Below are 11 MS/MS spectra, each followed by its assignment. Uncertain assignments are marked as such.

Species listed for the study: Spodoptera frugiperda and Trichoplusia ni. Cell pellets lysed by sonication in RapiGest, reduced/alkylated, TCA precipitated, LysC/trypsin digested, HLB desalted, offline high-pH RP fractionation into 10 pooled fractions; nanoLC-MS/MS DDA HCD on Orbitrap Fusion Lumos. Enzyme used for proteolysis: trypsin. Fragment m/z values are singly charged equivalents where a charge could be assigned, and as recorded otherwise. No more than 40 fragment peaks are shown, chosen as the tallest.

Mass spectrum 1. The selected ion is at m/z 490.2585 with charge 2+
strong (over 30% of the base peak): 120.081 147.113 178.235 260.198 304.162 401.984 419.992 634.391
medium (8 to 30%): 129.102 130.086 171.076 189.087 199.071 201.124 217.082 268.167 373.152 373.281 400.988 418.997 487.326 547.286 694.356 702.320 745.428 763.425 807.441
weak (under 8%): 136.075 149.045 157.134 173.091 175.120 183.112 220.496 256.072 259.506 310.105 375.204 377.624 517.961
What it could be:
1. ESEFNLIK, 0.98
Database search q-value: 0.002 | Order taken from the database: E1-S2
Labelled peaks: 120.081 F immonium | 129.102 y1-H2O | 130.086 y1-NH3 | 147.113 y1 | 189.087 a2 | 199.071 b2-H2O | 217.082 b2 | 260.198 y2 | 373.281 y3 | 375.204 internal FNL | 487.326 y4 | 634.391 y5 | 745.428 y6-H2O | 763.425 y6

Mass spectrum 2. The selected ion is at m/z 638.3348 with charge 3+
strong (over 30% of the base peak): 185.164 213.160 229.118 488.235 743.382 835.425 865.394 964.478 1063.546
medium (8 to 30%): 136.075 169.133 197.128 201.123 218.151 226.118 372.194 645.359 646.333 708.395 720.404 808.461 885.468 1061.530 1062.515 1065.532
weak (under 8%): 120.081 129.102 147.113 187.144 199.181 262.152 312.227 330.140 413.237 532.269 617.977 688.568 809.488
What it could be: not identified

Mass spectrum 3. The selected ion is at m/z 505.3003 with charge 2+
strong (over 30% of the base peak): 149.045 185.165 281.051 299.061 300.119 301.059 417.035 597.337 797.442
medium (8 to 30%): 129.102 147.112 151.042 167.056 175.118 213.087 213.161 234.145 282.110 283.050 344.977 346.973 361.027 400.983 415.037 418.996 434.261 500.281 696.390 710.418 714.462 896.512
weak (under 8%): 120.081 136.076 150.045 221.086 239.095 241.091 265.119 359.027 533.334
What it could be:
1. IVTYVSLSK, 0.99
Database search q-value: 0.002 | Order taken from the database: S6-L7
Labelled peaks: 129.102 y1-H2O | 136.076 Y immonium | 147.112 y1 | 185.165 a2 | 213.161 b2 | 234.145 y2 | 434.261 y4 | 533.334 y5 | 696.390 y6 | 797.442 y7 | 896.512 y8

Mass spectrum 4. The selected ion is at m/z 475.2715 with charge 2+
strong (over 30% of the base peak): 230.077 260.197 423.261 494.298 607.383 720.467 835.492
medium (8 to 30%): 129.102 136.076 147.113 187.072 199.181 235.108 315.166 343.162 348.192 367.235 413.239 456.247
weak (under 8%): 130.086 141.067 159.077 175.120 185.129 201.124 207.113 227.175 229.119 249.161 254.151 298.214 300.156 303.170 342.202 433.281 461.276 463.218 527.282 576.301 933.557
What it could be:
1. NDLISLFK, 0.85
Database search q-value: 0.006 | Order taken from the database: S5-F7
Labelled peaks: 129.102 y1-H2O | 130.086 y1-NH3 | 147.113 y1 | 199.181 internal LI-CO | 201.124 internal IS | 227.175 internal LI | 229.119 internal DL | 230.077 b2 | 315.166 a3 | 342.202 internal DLI | 343.162 b3 | 348.192 internal SLF | 456.247 b4 | 461.276 internal ISLF | 494.298 y4 | 607.383 y5 | 720.467 y6 | 835.492 y7

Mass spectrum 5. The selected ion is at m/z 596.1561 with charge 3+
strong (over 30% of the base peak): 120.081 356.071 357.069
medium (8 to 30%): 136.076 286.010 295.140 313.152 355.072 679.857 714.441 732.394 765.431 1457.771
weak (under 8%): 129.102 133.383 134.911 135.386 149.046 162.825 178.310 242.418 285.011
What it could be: none found

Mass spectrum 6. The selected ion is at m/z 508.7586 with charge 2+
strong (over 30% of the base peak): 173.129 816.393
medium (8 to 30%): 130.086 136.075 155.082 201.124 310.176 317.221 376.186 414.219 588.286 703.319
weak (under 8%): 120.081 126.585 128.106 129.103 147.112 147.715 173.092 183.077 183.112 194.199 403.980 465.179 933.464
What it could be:
1. SLLDFMYK, 0.90
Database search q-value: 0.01 | Order taken from the database: S1-L2, F5-M6
Labelled peaks: 120.081 F immonium | 129.103 y1-H2O | 130.086 y1-NH3 | 136.075 Y immonium | 147.112 y1 | 173.129 a2 | 183.112 b2-H2O | 201.124 b2 | 310.176 y2 | 376.186 internal LDF | 588.286 y4 | 703.319 y5 | 816.393 y6

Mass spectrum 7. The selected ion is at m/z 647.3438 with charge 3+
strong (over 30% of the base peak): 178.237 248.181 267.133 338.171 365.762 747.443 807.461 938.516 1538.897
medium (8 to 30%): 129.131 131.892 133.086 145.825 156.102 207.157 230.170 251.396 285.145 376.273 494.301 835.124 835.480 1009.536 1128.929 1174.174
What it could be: unassigned

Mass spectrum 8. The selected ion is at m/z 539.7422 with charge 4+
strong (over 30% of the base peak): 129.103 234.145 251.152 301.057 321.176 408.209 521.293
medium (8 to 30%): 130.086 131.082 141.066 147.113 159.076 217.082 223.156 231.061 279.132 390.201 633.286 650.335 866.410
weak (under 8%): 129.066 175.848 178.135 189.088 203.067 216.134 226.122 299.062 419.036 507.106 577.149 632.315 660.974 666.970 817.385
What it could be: no peptide assigned

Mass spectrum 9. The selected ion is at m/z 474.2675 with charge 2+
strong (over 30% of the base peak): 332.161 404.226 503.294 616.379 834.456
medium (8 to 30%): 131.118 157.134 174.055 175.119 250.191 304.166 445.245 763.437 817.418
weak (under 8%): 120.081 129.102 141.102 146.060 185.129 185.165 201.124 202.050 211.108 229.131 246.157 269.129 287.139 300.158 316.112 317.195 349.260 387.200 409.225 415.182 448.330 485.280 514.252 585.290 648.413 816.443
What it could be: unassigned

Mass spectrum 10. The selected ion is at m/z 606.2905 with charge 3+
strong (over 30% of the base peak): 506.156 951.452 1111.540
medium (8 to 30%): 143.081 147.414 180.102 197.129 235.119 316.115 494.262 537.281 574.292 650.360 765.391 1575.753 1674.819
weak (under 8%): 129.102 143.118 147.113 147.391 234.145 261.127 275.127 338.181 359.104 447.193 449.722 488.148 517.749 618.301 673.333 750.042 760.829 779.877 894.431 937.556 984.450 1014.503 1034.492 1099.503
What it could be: unidentified

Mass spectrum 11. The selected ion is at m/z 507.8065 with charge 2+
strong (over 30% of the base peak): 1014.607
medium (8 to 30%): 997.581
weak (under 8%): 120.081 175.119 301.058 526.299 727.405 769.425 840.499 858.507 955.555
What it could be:
1. RAELSVALR, 0.80
2. RGLIESALR, 0.05
More than one sequence is compatible with the scan.
Labelled peaks (first sequence): 175.119 y1 | 727.405 b7 | 840.499 b8 | 858.507 y8 | 1014.607 precursor